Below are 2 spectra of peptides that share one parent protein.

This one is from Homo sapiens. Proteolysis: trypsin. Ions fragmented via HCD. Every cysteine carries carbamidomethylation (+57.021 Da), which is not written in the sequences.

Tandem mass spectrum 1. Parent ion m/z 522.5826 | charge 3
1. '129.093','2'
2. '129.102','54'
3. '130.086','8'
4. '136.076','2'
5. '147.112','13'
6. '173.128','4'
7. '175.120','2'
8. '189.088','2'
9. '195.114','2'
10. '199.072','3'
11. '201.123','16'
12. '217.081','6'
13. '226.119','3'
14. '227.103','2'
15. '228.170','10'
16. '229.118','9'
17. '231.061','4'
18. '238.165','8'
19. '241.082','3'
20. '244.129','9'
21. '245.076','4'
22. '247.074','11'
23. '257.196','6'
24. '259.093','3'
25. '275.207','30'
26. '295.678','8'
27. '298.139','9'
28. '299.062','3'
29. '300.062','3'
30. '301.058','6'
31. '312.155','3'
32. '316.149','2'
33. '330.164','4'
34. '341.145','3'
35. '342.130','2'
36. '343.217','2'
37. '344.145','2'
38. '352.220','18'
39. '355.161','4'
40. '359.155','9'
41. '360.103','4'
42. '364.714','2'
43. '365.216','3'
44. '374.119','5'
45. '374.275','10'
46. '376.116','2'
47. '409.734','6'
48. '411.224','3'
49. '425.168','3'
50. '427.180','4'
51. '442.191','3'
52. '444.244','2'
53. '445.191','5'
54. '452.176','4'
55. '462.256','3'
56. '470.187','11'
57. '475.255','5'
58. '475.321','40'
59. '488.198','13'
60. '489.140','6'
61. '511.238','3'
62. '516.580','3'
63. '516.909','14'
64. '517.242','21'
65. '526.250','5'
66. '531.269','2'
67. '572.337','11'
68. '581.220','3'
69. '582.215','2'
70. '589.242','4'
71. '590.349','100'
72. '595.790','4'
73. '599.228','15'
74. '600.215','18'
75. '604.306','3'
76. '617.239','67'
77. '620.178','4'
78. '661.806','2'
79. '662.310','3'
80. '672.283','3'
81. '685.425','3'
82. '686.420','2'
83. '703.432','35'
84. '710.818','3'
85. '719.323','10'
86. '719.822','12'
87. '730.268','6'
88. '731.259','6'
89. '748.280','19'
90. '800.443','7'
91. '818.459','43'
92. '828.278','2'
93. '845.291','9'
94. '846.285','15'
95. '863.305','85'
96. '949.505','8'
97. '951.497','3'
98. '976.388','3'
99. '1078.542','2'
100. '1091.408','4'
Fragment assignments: 129.102 y1-H2O; 130.086 y1-NH3; 147.112 y1; 173.128 internal TV-CO; 189.088 internal DT-CO; 199.072 internal DT-H2O; 201.123 internal TV; 217.081 internal DT; 226.119 b2-H2O; 227.103 b2-NH3; 228.170 internal VK; 229.118 internal DI; 231.061 internal DD; 238.165 y4²⁺; 241.082 internal EE-H2O; 244.129 b2; 245.076 internal DE; 247.074 internal MD; 257.196 y2-H2O; 259.093 internal EE; 275.207 y2; 295.678 y5²⁺; 298.139 internal DTV-H2O; 312.155 internal IDT-H2O; 316.149 internal DTV; 330.164 internal IDT; 341.145 b3-H2O; 342.130 b3-NH3; 343.217 y6-H2O²⁺; 344.145 internal DID; 352.220 y6²⁺; 359.155 b3; 360.103 internal DDE; 374.119 internal DEE; 374.275 y3; 376.116 internal EMD; 409.734 y7²⁺; 444.244 internal DTVK; 445.191 internal DIDT; 470.187 b4-H2O; 475.255 y8²⁺; 475.321 y4; 488.198 b4; 516.580 prec-H2O³⁺; 516.909 prec-NH3³⁺; 517.242 prec-NH3³⁺ 13C; 572.337 y5-H2O; 589.242 a5; 590.349 y5; 599.228 b5-H2O; 600.215 b5-NH3; 617.239 b5; 661.806 y11²⁺; 662.310 y11²⁺ 13C; 685.425 y6-H2O; 703.432 y6; 719.323 y12²⁺; 719.822 y12²⁺ 13C; 730.268 b6-H2O; 731.259 b6-NH3; 748.280 b6; 800.443 y7-H2O; 818.459 y7; 845.291 b7-H2O; 846.285 b7-NH3; 863.305 b7; 949.505 y8; 976.388 b8; 1078.542 y9; 1091.408 b9
Assignment: KDDEEMDIDTVKK (confidence 0.99)

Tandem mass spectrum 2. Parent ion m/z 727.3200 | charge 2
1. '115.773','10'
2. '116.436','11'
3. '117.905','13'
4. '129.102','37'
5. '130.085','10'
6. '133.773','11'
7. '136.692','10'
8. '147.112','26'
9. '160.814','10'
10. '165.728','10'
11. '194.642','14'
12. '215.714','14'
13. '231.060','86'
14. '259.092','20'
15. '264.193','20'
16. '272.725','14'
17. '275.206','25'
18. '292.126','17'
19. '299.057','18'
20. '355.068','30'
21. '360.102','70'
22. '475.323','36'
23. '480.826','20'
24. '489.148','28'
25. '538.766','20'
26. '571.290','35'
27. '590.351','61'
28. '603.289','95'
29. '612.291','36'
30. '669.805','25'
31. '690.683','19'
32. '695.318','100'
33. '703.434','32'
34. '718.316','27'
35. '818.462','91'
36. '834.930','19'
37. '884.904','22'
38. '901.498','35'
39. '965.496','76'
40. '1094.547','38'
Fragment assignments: 129.102 y1-H2O; 130.085 y1-NH3; 147.112 y1; 231.060 b2; 259.092 internal EE; 275.206 y2; 360.102 b3; 475.323 y4; 489.148 b4; 538.766 y9-H2O²⁺; 590.351 y5; 603.289 y10-H2O²⁺; 612.291 y10²⁺; 669.805 y11²⁺; 695.318 prec-CH4SO²⁺; 703.434 y6; 718.316 prec-H2O²⁺; 818.462 y7; 901.498 y8-CH4SO; 965.496 y8; 1094.547 y9
Assignment: DDEEM[Oxidation]DIDTVKK (confidence 0.99)

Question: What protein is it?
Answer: Snurportin-1 (SNUPN, O95149).

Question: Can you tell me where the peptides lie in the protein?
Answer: KDDEEMDIDTVKK (81-93), DDEEMDIDTVKK (82-93).

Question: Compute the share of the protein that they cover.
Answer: 13 out of 360 residues (4%).